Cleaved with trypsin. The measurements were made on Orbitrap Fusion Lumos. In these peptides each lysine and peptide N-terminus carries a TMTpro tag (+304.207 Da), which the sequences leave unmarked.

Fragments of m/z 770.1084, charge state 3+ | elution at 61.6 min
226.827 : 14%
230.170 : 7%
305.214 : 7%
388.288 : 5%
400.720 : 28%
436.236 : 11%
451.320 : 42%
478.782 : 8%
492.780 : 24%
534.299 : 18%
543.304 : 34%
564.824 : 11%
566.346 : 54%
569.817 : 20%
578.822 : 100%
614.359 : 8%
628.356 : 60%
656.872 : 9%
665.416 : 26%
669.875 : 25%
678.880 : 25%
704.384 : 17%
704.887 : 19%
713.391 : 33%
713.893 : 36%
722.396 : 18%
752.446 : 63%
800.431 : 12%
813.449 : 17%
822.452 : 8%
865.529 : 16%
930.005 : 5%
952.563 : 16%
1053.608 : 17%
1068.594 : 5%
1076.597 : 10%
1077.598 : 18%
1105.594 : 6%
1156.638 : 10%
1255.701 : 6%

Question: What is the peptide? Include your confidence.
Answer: RSHDALTAVTSLSVDK
Estimated confidence: very high, 99%

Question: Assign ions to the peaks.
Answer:
578.822: b8^2+
752.446: y4
628.356: b9^2+
566.346: y2
451.320: y1
713.893: b11-18^2+ isotope
543.304: b7^2+
713.391: b11-18^2+
400.720: b4^2+
665.416: y3
678.880: b10^2+
669.875: b10-18^2+
492.780: b6^2+
569.817: b8-18^2+
534.299: b7-18^2+
722.396: b11^2+
1053.608: y7
813.449: b13-18^2+
952.563: y6
865.529: y5
800.431: b4
436.236: b5^2+
1156.638: b8
822.452: b13^2+
305.214: cleaved tag
1255.701: b9

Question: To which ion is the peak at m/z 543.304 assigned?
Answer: The peak at m/z 543.304 is the ion b7^2+, which here means the first 7 residues (RSHDALT), charge 2+.